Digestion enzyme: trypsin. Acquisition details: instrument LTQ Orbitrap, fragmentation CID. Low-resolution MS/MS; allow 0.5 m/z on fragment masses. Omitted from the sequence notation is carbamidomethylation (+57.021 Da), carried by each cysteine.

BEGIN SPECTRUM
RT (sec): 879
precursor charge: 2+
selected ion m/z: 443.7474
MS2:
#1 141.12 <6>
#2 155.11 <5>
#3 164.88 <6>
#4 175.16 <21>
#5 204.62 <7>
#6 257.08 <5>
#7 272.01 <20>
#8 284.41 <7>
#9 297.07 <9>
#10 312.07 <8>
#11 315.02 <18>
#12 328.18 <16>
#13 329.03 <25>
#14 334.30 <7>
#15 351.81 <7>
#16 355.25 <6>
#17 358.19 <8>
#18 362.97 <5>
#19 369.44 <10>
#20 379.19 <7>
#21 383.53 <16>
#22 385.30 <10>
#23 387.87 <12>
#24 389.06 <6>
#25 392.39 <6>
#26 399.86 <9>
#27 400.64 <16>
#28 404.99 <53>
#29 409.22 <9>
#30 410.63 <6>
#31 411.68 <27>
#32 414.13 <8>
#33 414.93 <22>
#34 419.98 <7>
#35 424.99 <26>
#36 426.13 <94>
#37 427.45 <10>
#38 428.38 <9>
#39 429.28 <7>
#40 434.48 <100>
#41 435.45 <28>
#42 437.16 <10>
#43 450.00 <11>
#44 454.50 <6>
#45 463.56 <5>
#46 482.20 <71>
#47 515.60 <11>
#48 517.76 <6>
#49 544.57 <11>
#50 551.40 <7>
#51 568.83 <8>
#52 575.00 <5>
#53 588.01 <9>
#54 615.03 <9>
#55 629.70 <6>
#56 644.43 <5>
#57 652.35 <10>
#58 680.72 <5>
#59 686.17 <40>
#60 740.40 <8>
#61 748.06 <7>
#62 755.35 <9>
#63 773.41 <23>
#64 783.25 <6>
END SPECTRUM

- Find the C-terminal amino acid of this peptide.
  R, arginine.

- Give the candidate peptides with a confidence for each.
  * LSGM(+15.99)PIPR	confident

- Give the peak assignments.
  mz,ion
175.16,y1
272.01,y2
315.02,y5^2
385.30,y3
404.99,b4
434.48,p-H2O^2
482.20,y4
615.03,b6
686.17,y6
755.35,y7-H2O
773.41,y7

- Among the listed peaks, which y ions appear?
  y1, y2, y3, y4, y5, y6 and y7.